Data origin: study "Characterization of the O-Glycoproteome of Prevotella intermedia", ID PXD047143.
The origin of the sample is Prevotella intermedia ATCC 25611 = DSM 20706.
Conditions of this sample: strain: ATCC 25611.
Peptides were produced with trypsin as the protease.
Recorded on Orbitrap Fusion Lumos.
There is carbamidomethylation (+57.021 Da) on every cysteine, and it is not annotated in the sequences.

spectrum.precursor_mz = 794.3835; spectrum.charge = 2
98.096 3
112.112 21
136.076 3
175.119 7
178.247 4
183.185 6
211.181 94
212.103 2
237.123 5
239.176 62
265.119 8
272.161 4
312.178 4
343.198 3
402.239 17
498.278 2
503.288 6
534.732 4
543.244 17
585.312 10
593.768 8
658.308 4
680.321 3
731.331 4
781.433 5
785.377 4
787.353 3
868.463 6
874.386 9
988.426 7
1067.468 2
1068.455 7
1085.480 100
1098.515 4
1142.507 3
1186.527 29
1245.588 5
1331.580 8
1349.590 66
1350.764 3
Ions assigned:
175.119 → y(1)
312.178 → y(2)
498.278 → y(4)
658.308 → y(5)
787.353 → y(6)
874.386 → y(7)
988.426 → y(8)
1085.480 → y(9)
543.244 → y(9)(2+)
1186.527 → y(10)
593.768 → y(10)(2+)
1349.590 → y(11)
239.176 → b(2)
402.239 → b(3)
503.288 → b(4)
1067.468 → y(9)-H2O
1068.455 → y(9)-NH3
534.732 → y(9)-NH3(2+)
1331.580 → y(11)-H2O
98.096 → a(1)
211.181 → a(2)
785.377 → p-H2O(2+)
212.103 → internal-PN
237.123 → internal-YT-CO
265.119 → internal-YT
136.076 → immonium Y
Sequences that fit: {"[Delta:H(2)C(2)]-VIYTPNSECSVHR": "80%"}
Measured neutral mass: 1586.752 Da